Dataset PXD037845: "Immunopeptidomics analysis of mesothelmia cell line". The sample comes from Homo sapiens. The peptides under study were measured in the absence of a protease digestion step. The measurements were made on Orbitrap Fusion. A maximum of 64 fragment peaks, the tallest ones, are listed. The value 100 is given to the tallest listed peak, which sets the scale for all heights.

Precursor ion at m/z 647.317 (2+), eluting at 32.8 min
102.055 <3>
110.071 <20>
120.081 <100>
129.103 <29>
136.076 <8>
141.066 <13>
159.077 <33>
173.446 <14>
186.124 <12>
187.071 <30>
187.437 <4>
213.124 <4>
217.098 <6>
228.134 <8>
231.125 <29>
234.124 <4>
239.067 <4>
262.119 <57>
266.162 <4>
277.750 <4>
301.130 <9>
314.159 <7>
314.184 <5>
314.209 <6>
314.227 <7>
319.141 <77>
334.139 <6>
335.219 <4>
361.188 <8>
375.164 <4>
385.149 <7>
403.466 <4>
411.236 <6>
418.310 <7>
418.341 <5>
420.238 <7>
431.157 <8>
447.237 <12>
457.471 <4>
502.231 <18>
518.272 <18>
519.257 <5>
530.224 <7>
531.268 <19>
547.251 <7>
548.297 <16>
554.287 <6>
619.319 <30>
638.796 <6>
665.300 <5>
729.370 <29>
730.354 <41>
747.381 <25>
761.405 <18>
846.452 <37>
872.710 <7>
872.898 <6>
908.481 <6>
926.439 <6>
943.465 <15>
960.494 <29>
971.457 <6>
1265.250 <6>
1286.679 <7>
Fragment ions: y2 +HY = 319.141 | y3 +K = 447.237 | y4 +A = 518.272 | y5 +T = 619.319 | y6 +Q = 747.381 | y7 +V = 846.452 | y8 +N = 960.494 | y9^2+ +F = 554.287 | b2 +GE = 187.071 | b3 +F = 334.139 | b5 +NV = 547.251 | y2-H2O = 301.130 | y6-H2O = 729.370 | y6-NH3 = 730.354 | y8-NH3 = 943.465 | b4-NH3 = 431.157 | b5-NH3 = 530.224 | a2 = 159.077 | a5 = 519.257 | precursor-NH3^2+ = 638.796 | int. VQ = 228.134 | int. FN-CO = 234.124 | int. FN = 262.119 | int. KH = 266.162 | int. FNV = 361.188 | imm(E) = 102.055 | imm(H) = 110.071 | imm(F) = 120.081 | imm(Y) = 136.076
First choice: GEFNVQTAKHY
Confidence: 99%
Modifications: none | Calculated monoisotopic mass: 1292.6149 Da | Explained intensity: 67% | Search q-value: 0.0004 | Neutral mass: 1292.619 Da | Stretches of unproven order: G1-E2, H10-Y11